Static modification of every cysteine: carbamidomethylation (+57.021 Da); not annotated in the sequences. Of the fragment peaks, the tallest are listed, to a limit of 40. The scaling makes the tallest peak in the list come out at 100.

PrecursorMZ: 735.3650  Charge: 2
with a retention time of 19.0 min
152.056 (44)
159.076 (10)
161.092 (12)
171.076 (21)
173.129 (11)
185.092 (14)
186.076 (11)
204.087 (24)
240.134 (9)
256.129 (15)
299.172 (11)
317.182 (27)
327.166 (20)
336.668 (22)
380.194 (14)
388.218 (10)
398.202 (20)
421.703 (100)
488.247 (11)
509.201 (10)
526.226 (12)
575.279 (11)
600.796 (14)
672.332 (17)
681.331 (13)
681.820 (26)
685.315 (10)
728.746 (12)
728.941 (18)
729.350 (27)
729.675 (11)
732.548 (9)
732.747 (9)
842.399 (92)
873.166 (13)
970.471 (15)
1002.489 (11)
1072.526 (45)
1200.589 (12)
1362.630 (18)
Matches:
- SPAAAPGGTDEKPSGK 0.90
PTMs: none; Formula: C61H100N18O24; Calculated mass: 1468.7158 Da; Error: -0.2 ppm; Matched intensity: 18%; Observed mass: 1468.715 Da; Peptide ends: one end was not made by the enzyme
Peak labels: {"388.218": "y4", "1072.526": "y11", "185.092": "b2", "256.129": "b3", "327.166": "b4", "398.202": "b5", "380.194": "b5-H2O", "299.172": "a4"}

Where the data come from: Enzymatic digestion was performed using trypsin. The method of fragmentation was HCD.